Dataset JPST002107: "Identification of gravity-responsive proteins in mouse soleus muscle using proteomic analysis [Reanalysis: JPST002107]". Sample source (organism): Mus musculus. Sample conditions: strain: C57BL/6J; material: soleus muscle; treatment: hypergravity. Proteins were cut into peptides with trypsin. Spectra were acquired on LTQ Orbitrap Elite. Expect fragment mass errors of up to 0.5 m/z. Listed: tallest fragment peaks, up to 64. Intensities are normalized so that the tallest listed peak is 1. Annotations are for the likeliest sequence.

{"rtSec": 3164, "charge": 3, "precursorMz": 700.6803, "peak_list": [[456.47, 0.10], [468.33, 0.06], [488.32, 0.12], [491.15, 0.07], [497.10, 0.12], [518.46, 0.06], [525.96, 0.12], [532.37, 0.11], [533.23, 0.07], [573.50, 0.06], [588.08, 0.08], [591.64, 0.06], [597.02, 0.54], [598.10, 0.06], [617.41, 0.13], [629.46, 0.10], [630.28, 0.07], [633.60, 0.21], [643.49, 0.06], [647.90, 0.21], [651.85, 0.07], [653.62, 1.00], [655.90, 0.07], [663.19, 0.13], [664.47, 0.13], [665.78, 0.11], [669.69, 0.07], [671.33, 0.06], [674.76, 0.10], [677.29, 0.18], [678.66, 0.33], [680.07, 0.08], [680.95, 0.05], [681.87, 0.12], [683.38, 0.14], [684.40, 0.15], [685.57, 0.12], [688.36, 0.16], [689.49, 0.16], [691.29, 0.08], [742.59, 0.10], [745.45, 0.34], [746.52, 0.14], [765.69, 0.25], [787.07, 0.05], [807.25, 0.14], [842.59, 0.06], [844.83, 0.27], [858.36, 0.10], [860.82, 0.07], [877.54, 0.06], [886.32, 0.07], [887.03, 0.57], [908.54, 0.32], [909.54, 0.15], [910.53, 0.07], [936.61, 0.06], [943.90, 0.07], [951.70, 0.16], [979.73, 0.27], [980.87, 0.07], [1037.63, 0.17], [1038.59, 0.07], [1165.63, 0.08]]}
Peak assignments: 488.32 -> y(4)+, 617.41 -> y(5)+ +E, 688.36 -> y(6)+ +A, 745.45 -> y(7)+ +G, 908.54 -> y(8)+ +Y, 1037.63 -> y(9)+ +E, 1165.63 -> y(11)+ +GA, 651.85 -> y(12)++ +H, 765.69 -> y(15)++ +IGG, 979.73 -> y(18)++ +WGK[Carbamidomethyl], 653.62 -> y(18)+++, 677.29 -> y(19)+++ +A, 684.40 -> b(6)+, 468.33 -> b(9)++ +GGH, 497.10 -> b(10)++ +G, 532.37 -> b(11)++ +A, 597.02 -> b(12)++ +E, 678.66 -> b(13)++ +Y, 742.59 -> b(15)++ +GA, 807.25 -> b(16)++ +E, 842.59 -> b(17)++ +A, 877.54 -> y(17)-H2O++, 588.08 -> b(12)-H2O++, 746.52 -> y(7)+ iso1, 909.54 -> y(8)+ iso1, 1038.59 -> y(9)+ iso1
Call: AAWGK[Carbamidomethyl]IGGHGAEYGAEALER
Reliability: medium, 75%
Competing matches: [Carbamidomethyl]-AAWGKIGGHGAEYGAEALER - very low, 10%; other - very low, 15%
Measured neutral mass: 2099.019 Da